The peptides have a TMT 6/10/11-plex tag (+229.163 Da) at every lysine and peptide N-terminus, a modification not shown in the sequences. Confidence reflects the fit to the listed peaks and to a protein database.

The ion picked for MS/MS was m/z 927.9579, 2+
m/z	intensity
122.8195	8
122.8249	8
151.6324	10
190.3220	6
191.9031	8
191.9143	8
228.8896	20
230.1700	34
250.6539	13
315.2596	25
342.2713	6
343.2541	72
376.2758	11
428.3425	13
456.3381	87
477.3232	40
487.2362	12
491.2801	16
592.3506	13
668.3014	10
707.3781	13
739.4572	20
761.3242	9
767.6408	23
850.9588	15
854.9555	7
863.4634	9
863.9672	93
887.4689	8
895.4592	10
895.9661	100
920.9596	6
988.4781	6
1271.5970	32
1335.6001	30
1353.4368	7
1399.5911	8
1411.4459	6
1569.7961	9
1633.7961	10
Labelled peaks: 230.1700 (whole tag), 315.2596 (a1), 343.2541 (b1), 376.2758 (y1), 428.3425 (a2), 456.3381 (b2), 477.3232 (y2), 592.3506 (y3), 707.3781 (y4), 739.4572 (b5), 895.9661 (precursor-CH4SO²⁺), 1335.6001 (y10-CH4SO), 1399.5911 (y10)
What it could be:
1. IIPADM(ox)M(ox)DDDTK, high
Modified residues: oxidation on M6 and oxidation on M7 | Molecular formula: C72[13C]8H133N15[15N]2O28S2 | Calculated mass: 1853.9156 Da | Mass error: -7.8 ppm | Matched intensity: 55% | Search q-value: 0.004 | Source protein: S-adenosylmethionine synthase (metK, A0A0E3CQR5) | Residues: 221-232 | Organism: Lacticaseibacillus rhamnosus | Precursor neutral mass: 1853.901 Da | Residues the ladder does not order: P3-D5, M6-D8

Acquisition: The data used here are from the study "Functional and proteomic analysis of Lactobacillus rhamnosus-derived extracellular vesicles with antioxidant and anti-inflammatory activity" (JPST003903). The origin of the sample is Lacticaseibacillus rhamnosus. Conditions of this sample: strain: BS-Pro-8 (KCTC 15876BP); material: bacterial vesicles (extracellular vesicles and cell-derived vesicles, pooled); method: TMT 6-plex, nano-LC C18, Orbitrap Exploris 480; tmt channels: extracellular vesicles and cell-derived vesicles. The digest was prepared with trypsin. For these spectra the fragmentation method was HCD.